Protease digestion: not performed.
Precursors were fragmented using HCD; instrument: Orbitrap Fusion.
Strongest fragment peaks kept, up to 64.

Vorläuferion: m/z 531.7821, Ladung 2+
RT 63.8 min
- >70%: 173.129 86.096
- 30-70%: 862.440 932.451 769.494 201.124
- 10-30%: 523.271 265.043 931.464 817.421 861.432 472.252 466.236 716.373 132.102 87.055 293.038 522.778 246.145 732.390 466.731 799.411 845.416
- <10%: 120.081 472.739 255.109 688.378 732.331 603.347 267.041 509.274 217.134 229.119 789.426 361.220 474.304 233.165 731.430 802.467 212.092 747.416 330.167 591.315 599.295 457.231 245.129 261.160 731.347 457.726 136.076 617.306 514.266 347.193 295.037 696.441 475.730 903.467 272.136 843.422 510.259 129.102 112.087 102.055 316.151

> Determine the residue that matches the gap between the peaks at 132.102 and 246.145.
That is a gap of 114.043, so it matches asparagine (N) (residue mass 114.043).

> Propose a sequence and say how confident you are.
{"SLDRPFTNL": 0.99}

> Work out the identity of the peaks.
86.096 is Imm-L/I; 87.055 is Imm-N; 112.087 is Imm-R-17; 120.081 is Imm-F; 132.102 is y1; 173.129 is a2; 201.124 is b2; 217.134 is int PF-28; 229.119 is y2-17; 245.129 is int PF; 246.145 is y2; 272.136 is int DR; 316.151 is b3; 330.167 is y3-17; 347.193 is y3; 457.231 is b8-18^2+; 457.726 is b8-17^2+; 466.236 is b8^2+; 472.252 is b4; 522.778 is precursor-18^2+; 523.271 is precursor-17^2+; 591.315 is y5; 688.378 is a6; 716.373 is b6; 747.416 is y6; 789.426 is a7; 799.411 is b7-18; 817.421 is b7; 845.416 is y7-17; 862.440 is y7; 903.467 is a8; 931.464 is b8
Apparently also in the isolation window: SLEEELSRV/2 at m/z 531.28, with 361.220 is y3; 474.304 is y4; 603.347 is y5; 732.390 is y6; 861.432 is y7